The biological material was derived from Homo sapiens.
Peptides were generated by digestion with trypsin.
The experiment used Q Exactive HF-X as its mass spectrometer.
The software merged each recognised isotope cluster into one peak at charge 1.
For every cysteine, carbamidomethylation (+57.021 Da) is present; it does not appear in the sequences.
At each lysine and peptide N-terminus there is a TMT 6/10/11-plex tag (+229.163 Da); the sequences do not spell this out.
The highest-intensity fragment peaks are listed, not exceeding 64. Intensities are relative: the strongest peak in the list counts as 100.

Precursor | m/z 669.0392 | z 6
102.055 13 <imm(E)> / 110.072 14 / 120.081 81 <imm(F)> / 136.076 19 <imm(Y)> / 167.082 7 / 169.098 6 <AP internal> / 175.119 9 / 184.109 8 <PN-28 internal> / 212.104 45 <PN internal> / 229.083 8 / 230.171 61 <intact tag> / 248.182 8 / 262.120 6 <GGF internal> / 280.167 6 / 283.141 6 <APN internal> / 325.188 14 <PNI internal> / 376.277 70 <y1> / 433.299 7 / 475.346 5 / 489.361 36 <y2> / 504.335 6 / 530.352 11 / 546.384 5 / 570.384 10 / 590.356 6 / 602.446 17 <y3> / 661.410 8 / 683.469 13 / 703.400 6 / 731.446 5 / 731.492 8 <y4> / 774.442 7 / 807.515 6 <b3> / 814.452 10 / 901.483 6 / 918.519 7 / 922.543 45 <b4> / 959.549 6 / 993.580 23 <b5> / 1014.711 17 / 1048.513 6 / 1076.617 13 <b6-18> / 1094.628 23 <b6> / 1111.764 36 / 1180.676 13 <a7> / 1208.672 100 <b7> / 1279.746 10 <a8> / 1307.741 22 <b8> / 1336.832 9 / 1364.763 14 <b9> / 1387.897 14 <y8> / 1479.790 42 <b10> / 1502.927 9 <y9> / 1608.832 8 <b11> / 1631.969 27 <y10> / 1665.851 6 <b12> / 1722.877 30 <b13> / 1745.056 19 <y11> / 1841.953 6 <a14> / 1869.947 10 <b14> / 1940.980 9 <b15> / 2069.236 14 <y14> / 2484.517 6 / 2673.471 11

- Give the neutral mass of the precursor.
  4008.192 Da, obtained as 6 × (m/z − 1.00728).

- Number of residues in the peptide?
  Number of residues: 29.

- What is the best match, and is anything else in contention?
  1. YGKDATNVGDEGGFAPNILEN(deam)KEGLELLK (confident)